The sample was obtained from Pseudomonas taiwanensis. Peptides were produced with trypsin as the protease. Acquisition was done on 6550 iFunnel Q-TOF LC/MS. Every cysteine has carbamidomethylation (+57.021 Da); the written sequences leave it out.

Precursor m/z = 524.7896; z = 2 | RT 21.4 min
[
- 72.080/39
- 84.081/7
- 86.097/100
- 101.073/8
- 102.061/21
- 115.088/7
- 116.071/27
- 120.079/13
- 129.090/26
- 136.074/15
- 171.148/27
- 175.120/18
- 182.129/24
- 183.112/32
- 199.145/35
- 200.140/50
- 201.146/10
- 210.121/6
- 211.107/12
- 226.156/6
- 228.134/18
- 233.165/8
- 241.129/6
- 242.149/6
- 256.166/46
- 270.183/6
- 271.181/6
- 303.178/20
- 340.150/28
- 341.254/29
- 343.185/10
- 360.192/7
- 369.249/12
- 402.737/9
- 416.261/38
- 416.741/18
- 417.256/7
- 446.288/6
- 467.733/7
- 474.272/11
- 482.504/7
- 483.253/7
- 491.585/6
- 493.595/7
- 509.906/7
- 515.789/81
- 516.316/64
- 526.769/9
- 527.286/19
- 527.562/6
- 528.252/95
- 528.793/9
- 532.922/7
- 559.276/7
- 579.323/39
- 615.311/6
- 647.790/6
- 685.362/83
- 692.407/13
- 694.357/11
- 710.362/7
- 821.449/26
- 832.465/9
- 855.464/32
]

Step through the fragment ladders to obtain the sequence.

The precursor m/z of 524.7896 at charge 2+ translates to a neutral mass of 1047.565 Da.

We read the y series from the C-terminus, starting from water plus a proton (19.018):
y1 175.120: +156.102 = R
y2 303.178: +128.058 = Q
y3 416.261: +113.083 = L/I
y4 579.323: +163.062 = Y
y5 692.407: +113.084 = L/I
y6 821.449: +129.042 = E
What is left from the last y ion to MH+: 227.12 = tentatively A + R, or L/I + N, or Q + V, order unknown

So far the sequence reads [227.12 Da]ELYLQR, with masses in place of the unread parts. Each L may be isoleucine.

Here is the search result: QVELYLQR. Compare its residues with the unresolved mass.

QV accounts for the 227.12 gap (calc. 227.127).
The whole peptide comes to 1047.571 Da, against 1047.565 measured.

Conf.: 0.99
Assigned peaks: 72.080: immonium V, 86.097: immonium L/I, 101.073: a1, 136.074: immonium Y, 175.120: y1, 200.140: a2, 210.121: b2-H2O, 211.107: b2-NH3, 228.134: b2, 303.178: y2, 340.150: b3-NH3, 416.261: y3, 515.789: p-H2O 2+, 579.323: y4, 615.311: b5-H2O, 692.407: y5, 821.449: y6